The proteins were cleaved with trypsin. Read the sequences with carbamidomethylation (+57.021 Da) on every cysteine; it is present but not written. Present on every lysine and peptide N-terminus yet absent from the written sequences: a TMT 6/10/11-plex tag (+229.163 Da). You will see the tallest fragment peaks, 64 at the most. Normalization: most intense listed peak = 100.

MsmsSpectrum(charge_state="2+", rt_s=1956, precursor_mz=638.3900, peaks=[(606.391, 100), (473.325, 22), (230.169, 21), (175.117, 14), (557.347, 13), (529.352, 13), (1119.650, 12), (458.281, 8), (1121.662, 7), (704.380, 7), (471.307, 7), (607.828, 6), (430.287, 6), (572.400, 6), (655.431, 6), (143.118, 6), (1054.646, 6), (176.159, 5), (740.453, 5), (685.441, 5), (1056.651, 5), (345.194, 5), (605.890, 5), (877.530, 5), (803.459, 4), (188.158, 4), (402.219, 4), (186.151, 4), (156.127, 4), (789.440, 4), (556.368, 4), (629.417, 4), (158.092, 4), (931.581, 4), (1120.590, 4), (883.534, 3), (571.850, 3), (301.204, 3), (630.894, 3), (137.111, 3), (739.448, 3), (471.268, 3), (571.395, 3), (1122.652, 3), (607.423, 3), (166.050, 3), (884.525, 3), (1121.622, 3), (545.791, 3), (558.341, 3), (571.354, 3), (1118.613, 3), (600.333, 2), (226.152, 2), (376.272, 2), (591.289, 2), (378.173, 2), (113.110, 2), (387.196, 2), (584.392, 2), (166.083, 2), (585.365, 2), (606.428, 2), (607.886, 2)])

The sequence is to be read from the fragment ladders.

Precursor: m/z 638.3900; charge: 2+; neutral mass: 1274.765 Da.

We read the y series from the C-terminus, starting from water plus a proton (19.018):
y1 376.272: +357.254 = K(+229.16)
y2 473.325: +97.053 = P
y3 572.400: +99.075 = V
y? 931.581: +359.181 = residues not identified by this step
What remains between the final y ion and the whole peptide (MH+)? 344.19 = D with the terminal +229.16

Here is the b series, read from the N-terminus and starting from a proton (1.007):
b1 345.194: +344.187 = D with the terminal +229.16
b2 458.281: +113.087 = L/I
b3 557.347: +99.066 = V
b4 704.380: +147.033 = M(+15.99)
b5 803.459: +99.079 = V
From the last b ion to the whole peptide (MH+, less water): 454.30 = a gap (could be K(+229.16) + P, in either order)

Matched to DLVM[Oxidation]VPK, 1274.767 Da calc. The ladders do not distinguish L from I.

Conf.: 98%
Ion assignments: 606.391 (parent-CH4SO^2+), 473.325 (y2), 230.169 (whole tag), 557.347 (b3), 529.352 (a3), 458.281 (b2), 704.380 (b4), 430.287 (a2), 572.400 (y3), 655.431 (y4-CH4SO), 345.194 (b1), 803.459 (b5), 931.581 (y6), 739.448 (b5-CH4SO), 376.272 (y1)